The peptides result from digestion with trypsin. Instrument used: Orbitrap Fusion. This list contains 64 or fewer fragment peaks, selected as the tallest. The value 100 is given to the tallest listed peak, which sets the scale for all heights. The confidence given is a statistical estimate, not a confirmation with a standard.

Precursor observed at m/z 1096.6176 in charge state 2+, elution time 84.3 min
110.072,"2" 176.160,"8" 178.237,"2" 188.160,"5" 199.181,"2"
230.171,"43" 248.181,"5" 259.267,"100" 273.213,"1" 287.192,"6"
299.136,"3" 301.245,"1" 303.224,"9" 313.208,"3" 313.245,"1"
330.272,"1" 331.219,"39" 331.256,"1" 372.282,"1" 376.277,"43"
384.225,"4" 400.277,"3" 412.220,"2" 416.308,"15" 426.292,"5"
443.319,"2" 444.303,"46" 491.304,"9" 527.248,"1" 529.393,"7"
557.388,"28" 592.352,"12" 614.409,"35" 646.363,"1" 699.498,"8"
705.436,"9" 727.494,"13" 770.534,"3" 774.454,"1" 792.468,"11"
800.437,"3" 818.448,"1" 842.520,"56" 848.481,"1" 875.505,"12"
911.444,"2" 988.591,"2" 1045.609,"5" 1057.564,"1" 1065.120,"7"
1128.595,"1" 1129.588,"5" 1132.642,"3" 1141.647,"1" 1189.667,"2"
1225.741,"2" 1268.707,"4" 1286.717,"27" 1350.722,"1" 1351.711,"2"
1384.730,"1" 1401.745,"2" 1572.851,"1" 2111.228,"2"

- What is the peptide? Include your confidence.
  {"(tmt)-TIIGIDPGSGIM(ox)SLTDK(tmt)": "99%"}

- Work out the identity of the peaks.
  cleaved tag	230.17
internal-PGSG	299.14
a1	303.22
b1	331.22
y1	376.28
internal-PGSGI	412.22
a2	416.31
b2-18	426.29
b2	444.30
y2	491.30
a3	529.39
b3	557.39
y3	592.35
b4	614.41
a5	699.50
y4	705.44
b5	727.49
y5-18	774.45
y5	792.47
b6	842.52
y6-64	875.51
y7-64	988.59
y8-64	1045.61
y9-64	1132.64
y10-64	1189.67
y11-64	1286.72
y11	1350.72
y12-64	1401.75

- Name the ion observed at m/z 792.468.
  Ion y5 is the peak at m/z 792.468: the last 5 residues (SLTDK), charge 1+.

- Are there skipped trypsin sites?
  No site was missed.

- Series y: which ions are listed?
  y1, y2, y3, y4, y5 and y11.

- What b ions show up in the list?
  b1, b2, b3, b4, b5 and b6.